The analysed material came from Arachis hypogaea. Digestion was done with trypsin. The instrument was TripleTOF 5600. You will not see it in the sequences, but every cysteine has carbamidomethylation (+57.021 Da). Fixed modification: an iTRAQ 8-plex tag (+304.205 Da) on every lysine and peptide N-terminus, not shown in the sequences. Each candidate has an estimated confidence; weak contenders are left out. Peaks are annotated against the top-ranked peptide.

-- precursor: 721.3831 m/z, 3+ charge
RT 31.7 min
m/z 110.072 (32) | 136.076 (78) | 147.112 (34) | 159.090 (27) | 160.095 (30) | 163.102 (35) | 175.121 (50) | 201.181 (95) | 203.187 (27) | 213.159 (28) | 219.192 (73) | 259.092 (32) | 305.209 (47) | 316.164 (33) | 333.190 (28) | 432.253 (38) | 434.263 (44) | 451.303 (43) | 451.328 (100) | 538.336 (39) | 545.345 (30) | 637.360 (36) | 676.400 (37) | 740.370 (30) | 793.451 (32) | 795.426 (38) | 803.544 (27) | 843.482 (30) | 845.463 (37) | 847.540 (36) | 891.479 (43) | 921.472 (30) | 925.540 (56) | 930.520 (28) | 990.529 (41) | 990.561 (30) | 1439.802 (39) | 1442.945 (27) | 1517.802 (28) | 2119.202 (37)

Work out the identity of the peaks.
175.121: y1
333.190: y3
432.253: y4
545.345: y5
843.482: y8
930.520: y9
434.263: b1
676.400: b3
891.479: b6
990.529: b7
316.164: y3-NH3
305.209: tag ion

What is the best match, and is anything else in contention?
- EIEGGTVLESQAVLVASR, probability 0.99

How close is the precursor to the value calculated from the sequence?
Calc. m/z 721.4038, error -28.8 ppm.

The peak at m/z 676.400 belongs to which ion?
m/z 676.400 represents b3, namely the first 3 residues (EIE), charge 1+.

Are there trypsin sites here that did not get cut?
None were missed.